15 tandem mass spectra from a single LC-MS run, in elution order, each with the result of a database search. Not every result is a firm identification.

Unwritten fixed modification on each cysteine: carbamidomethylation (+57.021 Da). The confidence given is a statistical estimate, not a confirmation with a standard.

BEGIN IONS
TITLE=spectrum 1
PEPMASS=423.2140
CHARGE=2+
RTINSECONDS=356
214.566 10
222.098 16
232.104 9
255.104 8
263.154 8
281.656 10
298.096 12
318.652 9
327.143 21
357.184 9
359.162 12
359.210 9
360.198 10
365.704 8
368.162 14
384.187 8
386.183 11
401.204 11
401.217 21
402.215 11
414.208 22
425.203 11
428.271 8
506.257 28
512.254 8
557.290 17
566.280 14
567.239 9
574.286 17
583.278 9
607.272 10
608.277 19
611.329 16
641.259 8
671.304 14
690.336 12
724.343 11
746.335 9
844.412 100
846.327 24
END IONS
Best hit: REAGEGAR
ID confidence: 90%
Molecular formula: C32H56N14O13 | Precursor error: -2.0 ppm | Cleavages seen: 3 of 7 | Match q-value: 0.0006
Explained peaks:
- b3, 357.18
- b4, 414.21
- b7, 671.30

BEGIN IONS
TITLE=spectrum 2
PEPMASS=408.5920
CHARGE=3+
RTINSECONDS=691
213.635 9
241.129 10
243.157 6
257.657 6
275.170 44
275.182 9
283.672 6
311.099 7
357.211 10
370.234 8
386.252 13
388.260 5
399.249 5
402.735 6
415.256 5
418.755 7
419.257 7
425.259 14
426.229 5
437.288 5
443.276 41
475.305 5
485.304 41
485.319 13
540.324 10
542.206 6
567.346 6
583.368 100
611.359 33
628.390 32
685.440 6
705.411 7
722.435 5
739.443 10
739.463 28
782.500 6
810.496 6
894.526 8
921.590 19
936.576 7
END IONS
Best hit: TRKGPAKPIAGK
ID confidence: 99%
Molecular formula: C54H98N18O14 | Precursor error: +2.6 ppm | Cleavages seen: 7 of 11 | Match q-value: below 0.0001
Explained peaks:
- b2-NH3, 241.13
- y5++, 243.16
- y3, 275.17
- b7++, 370.23
- b3, 386.25
- y4, 388.26
- b8++, 418.76
- b8++ iso1, 419.26
- b4-H2O, 425.26
- b4, 443.28
- b9++, 475.31
- y5, 485.30
- b5, 540.32
- a6, 583.37
- b6, 611.36
- b7-NH3, 722.44
- b7, 739.46

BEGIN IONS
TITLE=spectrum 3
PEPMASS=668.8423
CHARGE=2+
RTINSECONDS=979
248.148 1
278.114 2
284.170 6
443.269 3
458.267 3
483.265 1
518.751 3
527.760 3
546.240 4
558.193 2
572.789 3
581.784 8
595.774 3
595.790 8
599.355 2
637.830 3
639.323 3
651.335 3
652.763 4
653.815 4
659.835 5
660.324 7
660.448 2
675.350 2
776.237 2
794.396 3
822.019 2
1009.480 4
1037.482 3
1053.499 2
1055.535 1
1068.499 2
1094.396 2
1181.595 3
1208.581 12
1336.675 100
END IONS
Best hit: RVSGAGFYNTHK
ID confidence: 90%
Molecular formula: C59H89N19O17 | Precursor error: +1.2 ppm | Cleavages seen: 3 of 11 | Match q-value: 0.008
Explained peaks:
- y2, 284.17
- b10-NH3++, 518.75
- y11-H2O++, 581.78
- b11++, 595.79
- precursor-H2O++, 659.84
- precursor-NH3++, 660.32
- b7, 675.35
- b10, 1053.50
- precursor, 1336.68

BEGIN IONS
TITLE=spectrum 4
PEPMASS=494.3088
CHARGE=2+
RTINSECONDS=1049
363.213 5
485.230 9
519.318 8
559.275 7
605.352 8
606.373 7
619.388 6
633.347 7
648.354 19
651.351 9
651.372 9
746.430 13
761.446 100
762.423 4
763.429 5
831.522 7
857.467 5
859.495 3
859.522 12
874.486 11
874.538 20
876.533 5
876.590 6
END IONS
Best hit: LIKSRGSAR
ID confidence: 90%
Molecular formula: C41H78N16O12 | Precursor error: +4.6 ppm | Cleavages seen: 3 of 8 | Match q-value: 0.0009
Explained peaks:
- b7-NH3++, 363.21
- y6, 633.35
- y7, 761.45
- y8, 874.54

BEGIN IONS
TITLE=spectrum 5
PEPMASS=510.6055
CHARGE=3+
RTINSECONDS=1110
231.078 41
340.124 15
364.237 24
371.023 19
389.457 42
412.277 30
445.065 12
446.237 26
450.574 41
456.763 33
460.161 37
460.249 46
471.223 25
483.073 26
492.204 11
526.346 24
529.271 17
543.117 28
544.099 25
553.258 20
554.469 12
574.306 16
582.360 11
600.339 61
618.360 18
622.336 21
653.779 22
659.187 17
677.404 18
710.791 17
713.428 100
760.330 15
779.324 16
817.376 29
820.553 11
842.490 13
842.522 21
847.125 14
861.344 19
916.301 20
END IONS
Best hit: VGRVSTLQDNPSTR
ID confidence: 90%
Molecular formula: C62H108N22O23 | Precursor error: -0.7 ppm | Cleavages seen: 3 of 13 | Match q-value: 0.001
Explained peaks:
- y4, 460.25
- b6, 600.34
- b7, 713.43
- y7, 817.38

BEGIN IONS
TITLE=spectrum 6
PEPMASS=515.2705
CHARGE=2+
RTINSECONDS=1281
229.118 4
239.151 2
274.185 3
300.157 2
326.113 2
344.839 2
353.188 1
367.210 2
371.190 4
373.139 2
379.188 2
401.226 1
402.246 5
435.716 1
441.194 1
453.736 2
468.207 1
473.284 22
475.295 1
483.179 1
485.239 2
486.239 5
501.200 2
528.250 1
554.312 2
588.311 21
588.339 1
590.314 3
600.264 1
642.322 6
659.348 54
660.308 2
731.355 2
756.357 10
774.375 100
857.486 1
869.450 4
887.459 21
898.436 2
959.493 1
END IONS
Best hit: AALDADAQVR
ID confidence: 99%
Molecular formula: C42H72N14O16 | Precursor error: +1.3 ppm | Cleavages seen: 7 of 9 | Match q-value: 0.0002
Explained peaks:
- int. LD, 229.12
- y2, 274.19
- int. ALD, 300.16
- b4, 371.19
- y3, 402.25
- y8-NH3++, 435.72
- y4, 473.28
- y5, 588.31
- y6-NH3, 642.32
- y6, 659.35
- b8, 756.36
- y7, 774.38
- y8-H2O, 869.45
- y8, 887.46

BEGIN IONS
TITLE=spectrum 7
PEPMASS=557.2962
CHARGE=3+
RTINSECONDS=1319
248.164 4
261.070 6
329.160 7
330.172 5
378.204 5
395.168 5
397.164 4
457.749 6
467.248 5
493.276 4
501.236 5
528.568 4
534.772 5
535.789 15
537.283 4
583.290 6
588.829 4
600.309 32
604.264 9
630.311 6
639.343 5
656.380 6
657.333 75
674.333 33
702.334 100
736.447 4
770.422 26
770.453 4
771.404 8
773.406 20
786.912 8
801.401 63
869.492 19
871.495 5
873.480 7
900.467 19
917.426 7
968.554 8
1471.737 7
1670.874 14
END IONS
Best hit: VGEHAAHVVLGPEAQR
ID confidence: 90%
Molecular formula: C72H116N24O22 | Precursor error: -1.7 ppm | Cleavages seen: 6 of 15 | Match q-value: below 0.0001
Explained peaks:
- int. GEHA, 395.17
- b11++, 535.79
- y5-NH3, 583.29
- y11++, 588.83
- y5, 600.31
- y6, 657.33
- a7, 674.33
- b7, 702.33
- y7, 770.42
- a8, 773.41
- b8, 801.40
- y8, 869.49
- b9, 900.47
- y9, 968.55

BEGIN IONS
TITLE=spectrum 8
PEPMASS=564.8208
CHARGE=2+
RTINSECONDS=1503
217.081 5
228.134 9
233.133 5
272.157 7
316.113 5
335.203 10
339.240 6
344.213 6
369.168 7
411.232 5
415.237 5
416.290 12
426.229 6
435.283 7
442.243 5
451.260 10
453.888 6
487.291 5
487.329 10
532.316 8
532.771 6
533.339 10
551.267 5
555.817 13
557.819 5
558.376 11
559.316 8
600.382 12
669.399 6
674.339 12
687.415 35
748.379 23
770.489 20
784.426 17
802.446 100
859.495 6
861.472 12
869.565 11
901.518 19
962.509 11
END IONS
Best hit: GGLVDEAALRK
ID confidence: 99%
Molecular formula: C48H85N15O16 | Precursor error: -2.5 ppm | Cleavages seen: 6 of 10 | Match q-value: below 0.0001
Explained peaks:
- b3, 228.13
- int. DEA, 316.11
- y6-H2O++, 335.20
- y6++, 344.21
- y3, 416.29
- y8++, 451.26
- y4, 487.33
- precursor-H2O++, 555.82
- y5, 558.38
- y6-H2O, 669.40
- y6, 687.42
- y7-H2O, 784.43
- y7, 802.45
- y8, 901.52

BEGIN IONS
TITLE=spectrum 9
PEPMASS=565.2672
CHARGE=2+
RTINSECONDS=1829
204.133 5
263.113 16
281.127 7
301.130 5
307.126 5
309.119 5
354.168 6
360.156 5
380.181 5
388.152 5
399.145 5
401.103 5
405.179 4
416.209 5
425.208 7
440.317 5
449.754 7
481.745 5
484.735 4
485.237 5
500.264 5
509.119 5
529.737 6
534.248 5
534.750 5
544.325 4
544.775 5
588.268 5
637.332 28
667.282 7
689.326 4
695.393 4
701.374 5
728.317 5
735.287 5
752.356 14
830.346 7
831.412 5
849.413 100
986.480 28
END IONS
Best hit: (+42.01)-THPDFDLSR
ID confidence: 99%
Molecular formula: C49H72N14O17 | Precursor error: -0.1 ppm | Cleavages seen: 4 of 8 | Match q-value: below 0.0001
Explained peaks:
- b2-H2O, 263.11
- b2, 281.13
- int. PDF, 360.16
- y7-H2O++, 416.21
- y7++, 425.21
- y8-H2O++, 484.74
- y8-H2O++ iso1, 485.24
- int. PDFDL, 588.27
- y5, 637.33
- y6, 752.36
- y7-H2O, 831.41
- y7, 849.41
- y8, 986.48

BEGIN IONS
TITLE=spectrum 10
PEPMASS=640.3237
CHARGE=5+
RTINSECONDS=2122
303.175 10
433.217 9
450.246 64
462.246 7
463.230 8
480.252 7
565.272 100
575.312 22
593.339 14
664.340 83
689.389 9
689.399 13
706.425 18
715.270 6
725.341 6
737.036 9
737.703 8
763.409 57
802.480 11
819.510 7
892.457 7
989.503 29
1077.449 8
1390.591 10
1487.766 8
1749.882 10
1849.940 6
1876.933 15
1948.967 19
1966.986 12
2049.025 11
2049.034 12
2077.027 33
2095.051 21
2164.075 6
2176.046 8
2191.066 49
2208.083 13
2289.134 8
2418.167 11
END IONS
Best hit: QLTHLLIYNNGEHPHQAQNPEVVDFAGR
ID confidence: 90%
Molecular formula: C141H213N43O43 | Precursor error: +0.6 ppm | Cleavages seen: 13 of 27 | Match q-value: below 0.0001
Explained peaks:
- y3, 303.18
- y4-NH3, 433.22
- y4, 450.25
- b4-H2O, 462.25
- b4-NH3, 463.23
- b4, 480.25
- y5, 565.27
- b5, 593.34
- y6, 664.34
- b6-NH3, 689.40
- b6, 706.43
- b19+++, 737.04
- y7, 763.41
- b7-NH3, 802.48
- b7, 819.51
- y8, 892.46
- y9, 989.50
- b15-H2O, 1749.88
- b17-H2O, 1948.97
- b17, 1966.99
- b18-H2O, 2077.03
- b18, 2095.05
- b19-H2O, 2191.07
- b21-NH3, 2418.17

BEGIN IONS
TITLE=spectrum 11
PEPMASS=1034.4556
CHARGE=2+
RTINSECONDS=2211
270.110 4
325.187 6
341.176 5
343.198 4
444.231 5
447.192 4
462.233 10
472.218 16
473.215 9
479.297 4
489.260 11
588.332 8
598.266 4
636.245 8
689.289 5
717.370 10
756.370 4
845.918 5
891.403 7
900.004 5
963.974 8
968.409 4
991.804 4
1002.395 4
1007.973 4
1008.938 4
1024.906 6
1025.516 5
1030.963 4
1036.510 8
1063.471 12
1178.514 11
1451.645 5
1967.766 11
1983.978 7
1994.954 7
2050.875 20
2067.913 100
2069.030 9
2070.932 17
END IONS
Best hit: AAM(+15.99)SLCGLADNCAEVGAWR
ID confidence: 60%
Explained peaks:
- b5-H2O, 472.22
- y4, 489.26
- y5, 588.33
- y6, 717.37
- b8-CH4SO, 756.37
- b9, 891.40
- precursor, 2067.91

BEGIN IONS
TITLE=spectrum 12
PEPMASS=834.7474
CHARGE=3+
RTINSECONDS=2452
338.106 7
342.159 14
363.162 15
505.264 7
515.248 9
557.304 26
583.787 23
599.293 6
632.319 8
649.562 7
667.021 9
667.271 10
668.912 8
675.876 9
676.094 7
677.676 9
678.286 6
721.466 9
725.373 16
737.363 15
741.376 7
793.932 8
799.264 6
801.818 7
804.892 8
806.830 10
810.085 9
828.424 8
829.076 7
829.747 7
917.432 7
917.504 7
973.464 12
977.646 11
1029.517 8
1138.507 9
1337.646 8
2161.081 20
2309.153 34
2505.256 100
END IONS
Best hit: HGFLAFNEIHPDYYQIPVADR
ID confidence: 90%
Molecular formula: C117H164N30O32 | Precursor error: +3.0 ppm | Cleavages seen: 5 of 20 | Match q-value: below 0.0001
Explained peaks:
- b3, 342.16
- y5, 557.30
- b10++, 583.79
- b11++, 632.32
- int. PDYYQ, 667.27
- y12++, 737.36
- precursor-NH3+++, 829.08
- b16++, 973.46
- b9, 1029.52
- y18, 2161.08

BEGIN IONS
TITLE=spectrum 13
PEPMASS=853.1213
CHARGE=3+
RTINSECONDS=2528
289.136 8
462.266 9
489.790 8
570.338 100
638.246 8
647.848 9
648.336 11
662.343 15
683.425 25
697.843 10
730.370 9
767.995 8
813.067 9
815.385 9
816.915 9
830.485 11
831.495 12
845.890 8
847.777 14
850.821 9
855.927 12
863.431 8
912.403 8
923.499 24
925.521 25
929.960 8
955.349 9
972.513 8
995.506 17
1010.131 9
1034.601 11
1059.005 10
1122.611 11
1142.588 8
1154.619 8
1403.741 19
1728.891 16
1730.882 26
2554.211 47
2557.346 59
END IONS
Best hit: IDKENILVNDPANSGFFIPVGAAR
ID confidence: 60%
Explained peaks:
- y6, 570.34
- y7, 683.43
- y16++, 816.92
- y8, 830.49
- y8 iso1, 831.50
- b16-NH3++, 855.93
- b8, 925.52
- b10, 1154.62
- y14, 1403.74
- precursor, 2557.35

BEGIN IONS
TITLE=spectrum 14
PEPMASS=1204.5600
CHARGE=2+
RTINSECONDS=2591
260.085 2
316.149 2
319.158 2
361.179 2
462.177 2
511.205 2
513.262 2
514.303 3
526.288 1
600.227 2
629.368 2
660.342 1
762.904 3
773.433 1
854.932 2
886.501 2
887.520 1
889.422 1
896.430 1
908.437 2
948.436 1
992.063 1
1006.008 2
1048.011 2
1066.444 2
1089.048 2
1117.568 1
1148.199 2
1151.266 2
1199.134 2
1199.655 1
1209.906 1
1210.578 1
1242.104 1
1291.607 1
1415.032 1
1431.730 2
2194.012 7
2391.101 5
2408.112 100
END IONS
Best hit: VDSTSGDWYDTSAHLLWIGER
ID confidence: 90%
Molecular formula: C107H154N28O36 | Precursor error: -1.1 ppm | Cleavages seen: 5 of 20 | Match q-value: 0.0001
Explained peaks:
- y3, 361.18
- y5, 660.34
- y6, 773.43
- y7, 886.50
- y19, 2194.01
- precursor, 2408.11

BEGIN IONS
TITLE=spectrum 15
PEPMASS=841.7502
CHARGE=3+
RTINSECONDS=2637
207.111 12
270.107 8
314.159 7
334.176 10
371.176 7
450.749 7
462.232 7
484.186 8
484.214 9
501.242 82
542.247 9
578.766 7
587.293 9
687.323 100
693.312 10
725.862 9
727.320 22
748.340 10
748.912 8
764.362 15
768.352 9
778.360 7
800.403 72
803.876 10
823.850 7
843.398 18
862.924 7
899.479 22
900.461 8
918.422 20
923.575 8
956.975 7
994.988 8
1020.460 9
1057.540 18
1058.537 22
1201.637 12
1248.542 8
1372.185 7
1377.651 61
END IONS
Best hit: AYVSNTGAATTWTAASAVLWPGDGR
ID confidence: 90%
Molecular formula: C112H167N31O36 | Precursor error: +3.9 ppm | Cleavages seen: 9 of 24 | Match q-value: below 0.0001
Explained peaks:
- a2, 207.11
- int. PGD, 270.11
- b3, 334.18
- y5-NH3, 484.21
- y5, 501.24
- y6, 687.32
- b7, 693.31
- b8, 764.36
- y7, 800.40
- y8, 899.48
- b10-H2O, 918.42
- y20++, 994.99
- b11-NH3, 1020.46
- y10, 1057.54
- y10 iso1, 1058.54
- b14-H2O, 1377.65

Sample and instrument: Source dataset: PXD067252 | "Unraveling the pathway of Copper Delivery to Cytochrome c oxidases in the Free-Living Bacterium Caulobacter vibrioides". Sample origin: Caulobacter vibrioides NA1000. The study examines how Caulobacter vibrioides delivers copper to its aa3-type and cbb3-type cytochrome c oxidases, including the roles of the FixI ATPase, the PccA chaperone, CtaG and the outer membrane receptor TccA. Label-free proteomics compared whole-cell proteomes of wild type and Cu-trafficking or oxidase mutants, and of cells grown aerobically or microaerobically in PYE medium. The sample: strain: NA1000; material: whole cells. The sample was digested using trypsin. Instrument: timsTOF Pro.